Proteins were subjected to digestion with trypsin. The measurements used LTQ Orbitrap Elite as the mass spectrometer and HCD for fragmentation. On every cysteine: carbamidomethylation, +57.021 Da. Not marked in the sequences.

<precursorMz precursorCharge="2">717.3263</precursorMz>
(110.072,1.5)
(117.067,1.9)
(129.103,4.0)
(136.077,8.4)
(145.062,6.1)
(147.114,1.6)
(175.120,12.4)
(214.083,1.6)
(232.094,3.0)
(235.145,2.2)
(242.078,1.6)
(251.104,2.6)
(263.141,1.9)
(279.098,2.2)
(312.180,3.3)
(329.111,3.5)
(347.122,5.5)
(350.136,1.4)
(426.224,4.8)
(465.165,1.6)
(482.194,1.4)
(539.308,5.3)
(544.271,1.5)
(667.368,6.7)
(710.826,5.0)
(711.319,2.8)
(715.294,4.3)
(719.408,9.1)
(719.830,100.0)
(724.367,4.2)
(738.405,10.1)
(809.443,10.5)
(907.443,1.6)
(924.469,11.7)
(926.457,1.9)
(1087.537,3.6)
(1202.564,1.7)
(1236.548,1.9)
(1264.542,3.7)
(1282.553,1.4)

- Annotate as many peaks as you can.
  110.072 imm. H | 117.067 a_2 | 136.077 imm. Y | 145.062 b_2 | 175.120 y_1 | 214.083 b_3-H2O | 232.094 b_3 | 251.104 int(DY-CO) | 279.098 int(DY) | 312.180 y_2 | 329.111 b_4-H2O | 347.122 b_4 | 350.136 int(YDA) | 426.224 y_3 | 465.165 int(DYDA) | 539.308 y_4 | 544.271 y_9++ | 667.368 y_5 | 738.405 y_6 | 809.443 y_7 | 907.443 y_8-NH3 | 924.469 y_8 | 1087.537 y_9 | 1202.564 y_10

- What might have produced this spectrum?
  SGSDYDAAQLNHR (99%)

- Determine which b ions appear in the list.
  b2, b3 and b4.

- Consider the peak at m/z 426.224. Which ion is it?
  Identity of m/z 426.224: y_3 - the last 3 residues (NHR), charge 1+.

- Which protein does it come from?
  Protein kinase C-like 1 (PKC1, P43057), residues 466 to 478 (shared; other genes: 1).